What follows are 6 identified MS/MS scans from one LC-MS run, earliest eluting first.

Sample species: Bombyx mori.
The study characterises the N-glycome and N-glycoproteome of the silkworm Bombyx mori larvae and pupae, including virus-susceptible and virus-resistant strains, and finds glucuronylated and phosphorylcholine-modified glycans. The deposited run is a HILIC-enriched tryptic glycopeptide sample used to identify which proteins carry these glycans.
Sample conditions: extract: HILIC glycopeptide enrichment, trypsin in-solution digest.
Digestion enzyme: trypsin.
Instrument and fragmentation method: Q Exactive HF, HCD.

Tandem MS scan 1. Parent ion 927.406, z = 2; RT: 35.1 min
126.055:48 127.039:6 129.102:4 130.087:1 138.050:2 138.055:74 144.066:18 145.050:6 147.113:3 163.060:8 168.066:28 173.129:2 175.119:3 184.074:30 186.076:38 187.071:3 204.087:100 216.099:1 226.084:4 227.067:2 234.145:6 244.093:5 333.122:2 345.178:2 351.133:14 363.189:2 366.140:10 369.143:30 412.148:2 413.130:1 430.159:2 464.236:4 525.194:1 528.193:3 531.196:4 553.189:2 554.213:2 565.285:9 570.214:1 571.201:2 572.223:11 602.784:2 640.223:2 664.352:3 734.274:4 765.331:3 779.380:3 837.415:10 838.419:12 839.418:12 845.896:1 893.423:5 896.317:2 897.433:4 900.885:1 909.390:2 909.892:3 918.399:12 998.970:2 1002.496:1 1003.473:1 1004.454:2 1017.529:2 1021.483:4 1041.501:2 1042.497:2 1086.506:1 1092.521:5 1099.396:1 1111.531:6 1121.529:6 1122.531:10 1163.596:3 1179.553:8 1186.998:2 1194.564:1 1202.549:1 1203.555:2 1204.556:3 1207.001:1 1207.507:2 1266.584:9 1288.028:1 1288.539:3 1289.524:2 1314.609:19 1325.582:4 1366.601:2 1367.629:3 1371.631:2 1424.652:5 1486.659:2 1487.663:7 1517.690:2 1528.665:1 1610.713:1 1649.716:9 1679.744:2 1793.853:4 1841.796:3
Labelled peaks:
y1 +K 147.113
y2 +S 234.145
y3 +E 363.189
y4 +T 464.236
y5 +T 565.285
y6 +V 664.352
y7 +D 779.380
y8 +N 893.423
y9 +Q 1021.483
y10 +A 1092.521
y11 +S 1179.553
y12 +S 1266.584
y13 +T 1367.629
y14 +G 1424.652
y16 +GE 1610.713
b2 +QD 244.093
b4 +GE 430.159
b13 1289.524
y1-H2O 129.102
y1-NH3 130.087
y3-H2O 345.178
y9-H2O 1003.473
y9-NH3 1004.454
b2-H2O 226.084
b2-NH3 227.067
b4-H2O 412.148
b4-NH3 413.130
b6-H2O 570.214
b6-NH3 571.201
a2 216.099
precursor-H2O++ 918.399
Sequences that fit:
- QDGEGTSSAQNDVTTESK (99%)
Formula: C71H116N22O36 | Intensity explained: 16% | Bonds covered: 15 of 17 | Observed mass: 1852.797 Da

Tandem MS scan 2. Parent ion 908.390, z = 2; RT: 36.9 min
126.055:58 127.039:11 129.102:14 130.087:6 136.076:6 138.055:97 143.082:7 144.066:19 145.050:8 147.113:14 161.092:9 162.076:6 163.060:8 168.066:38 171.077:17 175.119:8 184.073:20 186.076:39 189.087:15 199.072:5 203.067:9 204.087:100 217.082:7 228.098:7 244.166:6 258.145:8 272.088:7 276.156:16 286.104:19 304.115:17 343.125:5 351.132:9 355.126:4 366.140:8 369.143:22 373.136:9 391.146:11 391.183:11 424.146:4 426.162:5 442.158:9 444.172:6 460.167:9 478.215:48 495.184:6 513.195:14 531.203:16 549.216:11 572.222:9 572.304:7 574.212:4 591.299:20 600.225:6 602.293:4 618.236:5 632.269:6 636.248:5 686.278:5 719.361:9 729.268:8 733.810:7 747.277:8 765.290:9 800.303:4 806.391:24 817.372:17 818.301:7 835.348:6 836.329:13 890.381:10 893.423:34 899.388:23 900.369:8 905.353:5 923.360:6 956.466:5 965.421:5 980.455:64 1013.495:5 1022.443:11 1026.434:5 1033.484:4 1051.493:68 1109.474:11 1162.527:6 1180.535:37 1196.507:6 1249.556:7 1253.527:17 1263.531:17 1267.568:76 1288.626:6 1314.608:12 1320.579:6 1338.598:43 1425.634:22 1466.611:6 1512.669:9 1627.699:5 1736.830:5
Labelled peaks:
y1 +K 147.113
y2 +E 276.156
y3 +D 391.183
y4 +S 478.215
y5 +I 591.299
y6 +Q 719.361
y7 +S 806.391
y8 +S 893.423
y9 +S 980.455
y10 +A 1051.493
y11 +E 1180.535
y12 +S 1267.568
y13 +A 1338.598
y14 +S 1425.634
y15 +S 1512.669
y16 +D 1627.699
b2 +ST 189.087
b3 +D 304.115
b4 +S 391.146
b6 +SA 549.216
b7 +S 636.248
b8 +E 765.290
b9 +A 836.329
b10 +S 923.360
y1-H2O 129.102
y1-NH3 130.087
y2-H2O 258.145
y10-H2O 1033.484
y11-H2O 1162.527
y12-H2O 1249.556
b2-H2O 171.077
b3-H2O 286.104
b4-H2O 373.136
b5-H2O 460.167
b6-H2O 531.203
b7-H2O 618.236
b8-H2O 747.277
b10-H2O 905.353
a2 161.092
precursor-H2O++ 899.388
internal-TD-H2O 199.072
internal-DS 203.067
internal-TD 217.082
Sequences that fit:
- STDSSASEASSSQISDEK (99%)
Formula: C69H114N20O37 | Intensity explained: 50% | Bonds covered: 16 of 17 | Protein's organism: Bombyx mori | Observed mass: 1814.765 Da

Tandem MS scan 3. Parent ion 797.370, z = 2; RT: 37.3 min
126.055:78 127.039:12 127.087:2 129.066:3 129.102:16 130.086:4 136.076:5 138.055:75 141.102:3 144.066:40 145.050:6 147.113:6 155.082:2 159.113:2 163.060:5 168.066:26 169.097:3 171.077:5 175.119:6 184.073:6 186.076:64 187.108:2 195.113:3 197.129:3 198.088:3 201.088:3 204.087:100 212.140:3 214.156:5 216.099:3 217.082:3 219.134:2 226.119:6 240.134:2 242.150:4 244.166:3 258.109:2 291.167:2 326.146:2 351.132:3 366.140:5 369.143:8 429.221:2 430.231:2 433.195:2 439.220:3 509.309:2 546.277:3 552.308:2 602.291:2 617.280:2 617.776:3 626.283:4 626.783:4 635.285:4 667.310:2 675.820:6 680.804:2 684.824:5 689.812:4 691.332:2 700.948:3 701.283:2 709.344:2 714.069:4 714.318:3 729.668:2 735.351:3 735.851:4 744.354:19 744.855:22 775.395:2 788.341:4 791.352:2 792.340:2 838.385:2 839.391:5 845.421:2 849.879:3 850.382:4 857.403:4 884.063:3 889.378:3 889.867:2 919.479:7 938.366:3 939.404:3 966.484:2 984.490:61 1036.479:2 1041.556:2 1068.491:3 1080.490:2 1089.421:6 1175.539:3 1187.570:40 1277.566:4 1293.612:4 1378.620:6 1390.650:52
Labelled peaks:
y1 +K 147.113
y3 +GS 291.167
b4 429.221
b9 1089.421
y1-H2O 129.102
y1-NH3 130.086
Sequences that fit:
- RGSQPC(cam)QC(cam)DLTGSK (90%)
Formula: C61H104N22O24S2 | Intensity explained: 4% | Bonds covered: 4 of 13 | Observed mass: 1592.725 Da

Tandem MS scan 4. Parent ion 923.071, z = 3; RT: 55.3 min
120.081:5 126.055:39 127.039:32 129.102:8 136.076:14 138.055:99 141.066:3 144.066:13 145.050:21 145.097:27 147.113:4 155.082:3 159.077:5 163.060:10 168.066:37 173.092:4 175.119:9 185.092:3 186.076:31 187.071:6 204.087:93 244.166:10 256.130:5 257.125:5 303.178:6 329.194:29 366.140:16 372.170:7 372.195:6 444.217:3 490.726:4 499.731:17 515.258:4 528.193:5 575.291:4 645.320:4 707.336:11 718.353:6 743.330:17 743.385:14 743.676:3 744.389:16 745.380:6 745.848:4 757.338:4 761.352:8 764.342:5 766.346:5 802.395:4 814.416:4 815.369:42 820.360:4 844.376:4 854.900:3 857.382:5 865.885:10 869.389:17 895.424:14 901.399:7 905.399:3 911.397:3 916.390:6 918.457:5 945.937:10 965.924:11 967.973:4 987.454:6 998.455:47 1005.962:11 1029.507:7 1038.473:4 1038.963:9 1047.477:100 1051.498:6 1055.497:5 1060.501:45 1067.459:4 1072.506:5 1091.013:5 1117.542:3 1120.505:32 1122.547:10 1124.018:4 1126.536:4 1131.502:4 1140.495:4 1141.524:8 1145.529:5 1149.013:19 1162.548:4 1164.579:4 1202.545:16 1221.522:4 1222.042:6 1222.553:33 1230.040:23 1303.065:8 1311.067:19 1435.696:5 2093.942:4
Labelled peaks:
y1 +R 175.119
y10 1164.579
y13 +PSS 1435.696
y13++ 718.353
y16++ +GSE 854.900
y19++ +SSQ 1005.962
y20++ +V 1055.497
y21++ +A 1091.013
y22++ +A 1126.536
b2 +GE 187.071
b8 757.338
b9 +S 844.376
a2 159.077
Sequences that fit:
- GEEEAAAVSSQGSEPSSPHQQIAEEGR (90%)
Formula: C111H175N35O48 | Intensity explained: 5% | Bonds covered: 10 of 26 | Observed mass: 2766.191 Da
Likely also present: QQPYNSGSGYGSSGYNSGGTAPATGNQR (3+, m/z 921.74): b2 257.125, y2 303.178, y5 575.291, y7 743.385, y8 814.416, y11 1029.507

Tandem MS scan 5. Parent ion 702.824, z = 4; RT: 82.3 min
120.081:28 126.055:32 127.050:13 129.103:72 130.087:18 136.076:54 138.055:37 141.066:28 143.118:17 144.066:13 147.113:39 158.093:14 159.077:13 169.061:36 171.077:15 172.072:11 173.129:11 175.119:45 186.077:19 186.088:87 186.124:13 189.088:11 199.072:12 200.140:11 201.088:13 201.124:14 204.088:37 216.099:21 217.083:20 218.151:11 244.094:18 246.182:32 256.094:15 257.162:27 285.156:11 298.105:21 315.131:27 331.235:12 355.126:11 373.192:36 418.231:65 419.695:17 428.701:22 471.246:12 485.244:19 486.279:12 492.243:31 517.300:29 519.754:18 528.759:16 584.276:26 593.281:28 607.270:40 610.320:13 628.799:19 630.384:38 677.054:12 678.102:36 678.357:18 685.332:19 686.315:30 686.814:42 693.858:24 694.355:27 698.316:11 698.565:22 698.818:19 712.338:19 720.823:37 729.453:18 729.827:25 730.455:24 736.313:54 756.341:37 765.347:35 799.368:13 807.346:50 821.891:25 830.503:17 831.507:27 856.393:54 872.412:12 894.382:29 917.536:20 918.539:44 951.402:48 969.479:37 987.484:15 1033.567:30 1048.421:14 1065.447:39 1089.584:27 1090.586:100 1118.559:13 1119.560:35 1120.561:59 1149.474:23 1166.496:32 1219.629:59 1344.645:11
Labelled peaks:
y1 +R 175.119
y4 +STE 492.243
y5 +D 607.270
y6 +E 736.313
y7 +A 807.346
y8 +S 894.382
y9 +G 951.402
y10 +N 1065.447
y11 +T 1166.496
b6 712.338
b7 +S 799.368
b8 +G 856.393
b8++ 428.701
b9 +L 969.479
b9++ 485.244
b10++ +S 528.759
b11++ +E 593.281
b12++ +A 628.799
b13++ +D 686.315
b14++ +S 729.827
b15++ +A 765.347
b16++ +L 821.891
b17++ +T 872.412
y1-NH3 158.093
y10-NH3 1048.421
y11-NH3 1149.474
b8-H2O++ 419.695
b10-H2O++ 519.754
b11-H2O++ 584.276
b14-H2O++ 720.823
b15-H2O++ 756.341
precursor-H2O++++ 698.316
precursor-NH3++++ 698.565
internal-GSA 216.099
b13++ M+1 686.814
precursor-NH3++++ M+1 698.818
Sequences that fit:
- RHTSTESGLSEADSALTNGSAEDSTER (99%)
Formula: C109H178N36O51 | Intensity explained: 38% | Bonds covered: 19 of 26 | Protein's organism: Bombyx mori | Observed mass: 2807.267 Da
Likely also present: ANEGDSTVLVGDVK (2+, m/z 702.36): y1 147.113, b2 186.088, y2 246.182, b3 315.131, y4 418.231, y5 517.300, y6 630.384, y7 729.453, y8 830.503, y9 917.536, y11 1089.584

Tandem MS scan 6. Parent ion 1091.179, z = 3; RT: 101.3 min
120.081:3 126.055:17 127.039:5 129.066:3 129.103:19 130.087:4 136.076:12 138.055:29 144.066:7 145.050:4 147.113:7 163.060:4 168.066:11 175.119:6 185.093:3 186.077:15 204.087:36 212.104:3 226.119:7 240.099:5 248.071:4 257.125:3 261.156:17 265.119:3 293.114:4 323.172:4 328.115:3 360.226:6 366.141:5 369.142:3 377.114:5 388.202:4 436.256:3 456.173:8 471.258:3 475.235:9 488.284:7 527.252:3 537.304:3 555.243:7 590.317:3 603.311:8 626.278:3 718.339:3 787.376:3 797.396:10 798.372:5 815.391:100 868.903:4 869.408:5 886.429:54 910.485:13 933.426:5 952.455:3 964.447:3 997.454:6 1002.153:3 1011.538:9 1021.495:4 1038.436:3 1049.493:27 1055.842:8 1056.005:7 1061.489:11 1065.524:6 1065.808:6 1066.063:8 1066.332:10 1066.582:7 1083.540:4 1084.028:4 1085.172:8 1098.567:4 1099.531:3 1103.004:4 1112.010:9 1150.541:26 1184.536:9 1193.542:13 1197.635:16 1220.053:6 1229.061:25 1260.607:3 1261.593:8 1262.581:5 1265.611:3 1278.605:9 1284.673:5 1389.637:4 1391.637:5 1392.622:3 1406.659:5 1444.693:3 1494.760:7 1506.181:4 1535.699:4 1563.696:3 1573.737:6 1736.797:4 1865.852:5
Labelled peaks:
y1 +K 147.113
y2 +N 261.156
y3 +V 360.226
y4 +Q 488.284
y5 +D 603.311
y6 +D 718.339
y7 +P 815.391
y8 +A 886.429
y9 +Y 1049.493
y10 +T 1150.541
y11 +Q 1278.605
y12 +Q 1406.659
y13 +E 1535.699
b3 +KVC(cam) 388.202
b4 +S 475.235
b7 +PPQ 797.396
b8 +I 910.485
b9 +T 1011.538
b10 +S 1098.567
b11 +V 1197.635
b12 +S 1284.673
b13 +C(cam) 1444.693
b14 +E 1573.737
b14++ 787.376
b15 +Y 1736.797
b15++ 868.903
b16 +E 1865.852
b16++ 933.426
b17++ +Q 997.454
b18++ +Q 1061.489
b19++ +T 1112.010
b20++ +Y 1193.542
b21++ +A 1229.061
b24++ +PDD 1392.622
b26++ +QV 1506.181
y1-H2O 129.103
y1-NH3 130.087
y4-NH3 471.258
y7-NH3 798.372
y8-NH3 869.408
y12-NH3 1389.637
y27-NH3++ 1563.696
b11-H2O++ 590.317
b19-H2O++ 1103.004
b20-H2O++ 1184.536
b21-H2O++ 1220.053
precursor-H2O+++ 1085.172
internal-SP 185.093
internal-PQ 226.119
internal-C(cam)S 248.071
internal-QQ 257.125
internal-TY 265.119
internal-EY 293.114
internal-PPQ 323.172
internal-PDD 328.115
internal-SC(cam)E 377.114
internal-PPQI 436.256
internal-PDDQ 456.173
internal-PPQIT 537.304
internal-PDDQV 555.243
imm Y 136.076
Sequences that fit:
- KVC(cam)SPPQITSVSC(cam)EYEQQTYAPDDQVNK (99%)
Formula: C138H215N37O51S2 | Intensity explained: 69% | Bonds covered: 23 of 27 | Protein's organism: Bombyx mori | Observed mass: 3270.515 Da